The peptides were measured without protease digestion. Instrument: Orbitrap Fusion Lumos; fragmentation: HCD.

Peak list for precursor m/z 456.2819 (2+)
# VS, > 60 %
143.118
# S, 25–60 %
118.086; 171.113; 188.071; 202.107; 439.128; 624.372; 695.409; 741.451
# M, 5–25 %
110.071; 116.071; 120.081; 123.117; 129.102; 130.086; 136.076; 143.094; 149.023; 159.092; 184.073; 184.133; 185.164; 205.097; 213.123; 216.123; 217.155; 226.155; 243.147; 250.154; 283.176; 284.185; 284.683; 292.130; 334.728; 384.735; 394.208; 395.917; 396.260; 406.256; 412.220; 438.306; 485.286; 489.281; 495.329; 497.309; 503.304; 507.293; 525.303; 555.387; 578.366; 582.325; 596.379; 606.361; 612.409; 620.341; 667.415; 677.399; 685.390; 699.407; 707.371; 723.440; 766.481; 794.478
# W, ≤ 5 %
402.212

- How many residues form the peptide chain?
  Length: 9 residues.

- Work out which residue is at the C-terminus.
  V, valine.

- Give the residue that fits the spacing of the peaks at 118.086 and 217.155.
  The difference is 99.069, which corresponds to valine (V), residue mass 99.068.

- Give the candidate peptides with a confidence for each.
    AVEGPKLVV (99%)

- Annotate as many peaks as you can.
  118.086 y1
217.155 y2
555.387 y5
612.409 y6
741.451 y7
171.113 b2
582.325 b6
695.409 b7
794.478 b8
723.440 y7-H2O
677.399 b7-H2O
143.118 a2
667.415 a7
766.481 a8
283.176 int(GPK)
396.260 int(GPKL)
412.220 int(EGPK)
438.306 int(PKLV)